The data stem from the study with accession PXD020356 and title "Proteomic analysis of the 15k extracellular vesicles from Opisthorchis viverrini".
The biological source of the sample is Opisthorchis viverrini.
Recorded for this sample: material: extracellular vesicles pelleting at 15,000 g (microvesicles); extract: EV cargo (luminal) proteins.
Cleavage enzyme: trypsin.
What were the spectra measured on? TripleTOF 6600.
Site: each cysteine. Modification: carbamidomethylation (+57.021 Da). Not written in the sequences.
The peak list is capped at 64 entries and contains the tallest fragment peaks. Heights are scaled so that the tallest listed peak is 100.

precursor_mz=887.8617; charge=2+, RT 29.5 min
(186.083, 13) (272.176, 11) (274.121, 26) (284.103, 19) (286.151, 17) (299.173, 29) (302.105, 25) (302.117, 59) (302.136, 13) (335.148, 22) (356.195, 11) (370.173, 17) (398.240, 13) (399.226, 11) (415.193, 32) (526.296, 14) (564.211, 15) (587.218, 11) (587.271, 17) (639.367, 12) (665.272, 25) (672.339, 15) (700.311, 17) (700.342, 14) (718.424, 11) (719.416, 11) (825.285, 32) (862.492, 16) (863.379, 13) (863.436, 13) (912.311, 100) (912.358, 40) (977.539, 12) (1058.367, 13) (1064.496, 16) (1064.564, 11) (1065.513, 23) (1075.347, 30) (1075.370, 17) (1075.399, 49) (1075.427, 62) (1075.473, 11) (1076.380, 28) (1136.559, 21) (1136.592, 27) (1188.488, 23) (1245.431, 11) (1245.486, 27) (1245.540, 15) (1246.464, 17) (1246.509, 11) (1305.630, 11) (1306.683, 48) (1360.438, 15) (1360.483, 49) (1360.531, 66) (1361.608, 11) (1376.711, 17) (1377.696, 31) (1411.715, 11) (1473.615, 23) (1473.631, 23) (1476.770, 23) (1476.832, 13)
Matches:
1. DWIDGLYSCTNDCR - 99%
PTMs: only the fixed ones
Molecular formula: C73H107N21O27S2
Calculated mass: 1773.7087 Da
Error: +0.1 ppm
Measured neutral mass: 1773.709 Da
Order not fixed by the main ion series: D1-W2, N11-D12, C13-R14
Ions assigned: 1360.53 (y11); 302.12 (b2); 1075.40 (y8); 415.19 (b3); 825.29 (y6); 1245.49 (y10); 274.12 (a2); 665.27 (y5); 1188.49 (y9); 1473.62 (y12); 335.15 (y2); 284.10 (b2-H2O); 672.34 (a6); 564.21 (y4); 700.34 (b6); 1058.37 (y8-NH3); 863.38 (b7); 399.23 (internal IDGL)
Likely interfering peptide: NAIVAGLASDGSPLYVAR, 2+, precursor 887.48. Ions: 299.17 (b3); 398.24 (b4); 526.30 (b6); 718.42 (y6)